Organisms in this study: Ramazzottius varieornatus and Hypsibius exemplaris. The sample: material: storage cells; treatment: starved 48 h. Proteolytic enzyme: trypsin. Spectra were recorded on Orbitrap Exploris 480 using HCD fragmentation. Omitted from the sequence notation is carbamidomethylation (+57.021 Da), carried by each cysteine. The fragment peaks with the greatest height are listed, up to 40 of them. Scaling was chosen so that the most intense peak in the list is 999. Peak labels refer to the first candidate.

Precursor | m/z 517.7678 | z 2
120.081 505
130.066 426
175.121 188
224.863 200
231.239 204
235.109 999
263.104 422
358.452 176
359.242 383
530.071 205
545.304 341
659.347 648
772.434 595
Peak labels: imm. F 120.081, y1 175.121, a2 235.109, b2 263.104, y3 359.242, y5 545.304, y6 659.347, y7 772.434
Proposed sequence: DFLNADLAR (prob. 99%)
PTMs: none
Formula: C45H71N13O15
Precursor error: +1.7 ppm
Bonds covered: 5 of 8
Source protein: Uncharacterized protein (RvY_04649, A0A1D1UZ04)
Organism: Ramazzottius varieornatus
Observed mass: 1033.521 Da